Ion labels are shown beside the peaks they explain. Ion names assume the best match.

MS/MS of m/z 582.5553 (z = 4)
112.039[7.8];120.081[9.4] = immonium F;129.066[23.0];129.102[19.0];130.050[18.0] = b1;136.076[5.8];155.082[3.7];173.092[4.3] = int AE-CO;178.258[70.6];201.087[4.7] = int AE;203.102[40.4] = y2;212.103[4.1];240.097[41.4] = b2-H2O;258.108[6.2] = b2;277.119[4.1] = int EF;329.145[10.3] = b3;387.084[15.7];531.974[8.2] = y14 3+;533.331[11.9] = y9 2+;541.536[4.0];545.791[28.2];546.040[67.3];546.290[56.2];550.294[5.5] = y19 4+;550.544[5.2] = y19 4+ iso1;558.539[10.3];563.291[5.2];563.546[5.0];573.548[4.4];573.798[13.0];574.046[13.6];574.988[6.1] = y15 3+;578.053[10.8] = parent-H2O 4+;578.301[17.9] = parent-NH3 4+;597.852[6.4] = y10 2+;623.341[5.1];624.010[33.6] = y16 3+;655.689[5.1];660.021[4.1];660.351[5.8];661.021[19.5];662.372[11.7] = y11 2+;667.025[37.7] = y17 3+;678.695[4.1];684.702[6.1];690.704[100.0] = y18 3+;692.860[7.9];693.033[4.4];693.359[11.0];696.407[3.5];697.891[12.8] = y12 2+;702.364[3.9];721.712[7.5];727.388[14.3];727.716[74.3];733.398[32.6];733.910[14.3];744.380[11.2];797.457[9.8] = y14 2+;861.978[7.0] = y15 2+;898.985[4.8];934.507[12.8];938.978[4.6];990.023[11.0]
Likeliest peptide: (+42.01)-SQAEFEKAAEEVRHLKTKPS 99%
Molecular formula: C101H163N29O34
Precursor mass error: +0.2 ppm
Explained intensity: 40%
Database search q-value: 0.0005
Protein: Acyl-CoA-binding protein (DBI, P07108)
Position in protein: 2-21

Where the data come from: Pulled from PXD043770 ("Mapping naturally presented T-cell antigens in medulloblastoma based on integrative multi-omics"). Derived from Homo sapiens. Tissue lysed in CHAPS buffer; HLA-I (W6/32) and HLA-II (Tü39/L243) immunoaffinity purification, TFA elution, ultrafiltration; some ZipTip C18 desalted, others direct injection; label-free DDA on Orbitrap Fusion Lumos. Sample details: material: brain tumor tissue; clinical group: medulloblastoma; extract: HLA class II immunoprecipitation (Tü39 and L243). The analysis was done without digesting the sample with a protease. Instrument: Orbitrap Fusion Lumos (fragmentation by HCD).